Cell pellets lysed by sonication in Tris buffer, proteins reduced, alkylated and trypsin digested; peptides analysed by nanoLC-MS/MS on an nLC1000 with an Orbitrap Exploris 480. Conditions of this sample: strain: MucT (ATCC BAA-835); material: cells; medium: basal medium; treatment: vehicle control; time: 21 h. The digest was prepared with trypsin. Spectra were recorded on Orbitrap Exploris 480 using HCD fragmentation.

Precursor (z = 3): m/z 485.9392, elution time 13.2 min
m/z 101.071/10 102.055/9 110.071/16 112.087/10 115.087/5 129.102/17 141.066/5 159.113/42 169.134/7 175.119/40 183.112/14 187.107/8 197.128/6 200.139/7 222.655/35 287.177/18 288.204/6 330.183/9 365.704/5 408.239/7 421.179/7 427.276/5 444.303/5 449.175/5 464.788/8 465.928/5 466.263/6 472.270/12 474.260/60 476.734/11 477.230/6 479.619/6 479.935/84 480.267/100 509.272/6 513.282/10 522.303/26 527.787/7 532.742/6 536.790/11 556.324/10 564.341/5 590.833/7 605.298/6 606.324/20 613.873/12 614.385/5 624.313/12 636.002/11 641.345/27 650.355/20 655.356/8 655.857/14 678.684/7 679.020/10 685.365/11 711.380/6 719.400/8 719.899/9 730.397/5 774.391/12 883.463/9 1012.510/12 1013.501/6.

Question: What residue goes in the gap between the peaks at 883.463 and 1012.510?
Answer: Observed difference: 129.047. Matching residue: glutamate (E). Residue mass: 129.043.

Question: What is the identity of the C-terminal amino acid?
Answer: That is arginine (R).

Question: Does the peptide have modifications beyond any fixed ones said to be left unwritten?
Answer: No, none.

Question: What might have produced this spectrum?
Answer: QVREQLEEIRR 0.99

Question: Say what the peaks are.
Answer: 101.071: a1; 102.055: E immonium; 112.087: R-17 immonium; 175.119: y1; 200.139: a2; 222.655: y3^2; 287.177: y4^2; 408.239: y6^2; 427.276: y3-17; 444.303: y3; 472.270: y7^2; 479.935: p-18^3; 480.267: p-17^3; 513.282: b4; 527.787: y8-18^2; 536.790: y8^2; 556.324: y4-17; 606.324: y9-17^2; 624.313: b5-17; 655.857: y10-17^2; 685.365: y5-17; 883.463: b7; 1012.510: b8

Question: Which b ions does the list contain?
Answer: b4, b7 and b8.

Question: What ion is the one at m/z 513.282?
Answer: m/z 513.282 is b4: the first 4 residues (QVRE), charge 1+.

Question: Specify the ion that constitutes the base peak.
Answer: mz=480.267; ion=p-17^3; description=the whole peptide after loss of ammonia

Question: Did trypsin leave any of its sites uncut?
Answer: 2; cleavage was missed after R3 and R10.